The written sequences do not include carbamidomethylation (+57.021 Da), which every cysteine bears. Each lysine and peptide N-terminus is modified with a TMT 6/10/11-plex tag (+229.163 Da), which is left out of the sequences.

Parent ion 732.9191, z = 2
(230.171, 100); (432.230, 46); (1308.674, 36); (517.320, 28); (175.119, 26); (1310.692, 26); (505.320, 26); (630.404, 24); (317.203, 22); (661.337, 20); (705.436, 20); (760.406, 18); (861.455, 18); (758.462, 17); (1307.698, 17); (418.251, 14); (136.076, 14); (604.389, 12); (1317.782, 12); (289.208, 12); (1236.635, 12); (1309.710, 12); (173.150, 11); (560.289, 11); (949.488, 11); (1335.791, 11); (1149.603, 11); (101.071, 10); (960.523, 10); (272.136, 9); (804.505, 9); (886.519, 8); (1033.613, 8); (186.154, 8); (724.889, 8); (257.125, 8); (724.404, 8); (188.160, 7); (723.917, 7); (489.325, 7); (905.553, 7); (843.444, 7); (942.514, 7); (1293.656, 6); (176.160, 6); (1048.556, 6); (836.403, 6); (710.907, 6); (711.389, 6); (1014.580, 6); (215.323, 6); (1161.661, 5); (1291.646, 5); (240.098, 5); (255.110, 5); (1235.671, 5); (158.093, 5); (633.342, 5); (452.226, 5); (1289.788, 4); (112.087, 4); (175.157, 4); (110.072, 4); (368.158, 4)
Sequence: TNDTVSIEK (0.95)
PTMs: only the fixed ones
Cleavages seen: 4 of 8
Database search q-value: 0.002
Stretches of unproven order: T1-D3, S6-I7, E8-K9
Peak labels:
y2: 505.320
y4: 705.436
y5: 804.505
y6: 905.553
b3: 560.289
b4: 661.337
b5: 760.406
b7: 960.523
b7-H2O: 942.514
a4: 633.342
precursor-H2O(2+): 723.917
precursor-NH3(2+): 724.404
tag ion: 230.171

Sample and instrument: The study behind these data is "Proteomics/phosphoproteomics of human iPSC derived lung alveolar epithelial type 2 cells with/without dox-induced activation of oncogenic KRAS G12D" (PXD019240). The sample was sourced from Homo sapiens. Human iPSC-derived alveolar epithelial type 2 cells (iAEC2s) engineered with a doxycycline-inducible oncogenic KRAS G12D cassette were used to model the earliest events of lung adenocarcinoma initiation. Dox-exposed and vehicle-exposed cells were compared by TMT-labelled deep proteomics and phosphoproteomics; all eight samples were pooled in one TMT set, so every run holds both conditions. Conditions of this sample: strain: iPSC line with NKX2-1 GFP and SFTPC tdTomato reporters; material: iPSC-derived alveolar epithelial type 2 cells; genotype: doxycycline-inducible KRAS G12D in AAVS1; extract: whole proteome; tmt mix: doxycycline vs vehicle. Peptides were generated by digestion with trypsin. The spectra were recorded on Q Exactive HF-X. The software merged each recognised isotope cluster into one peak at charge 1.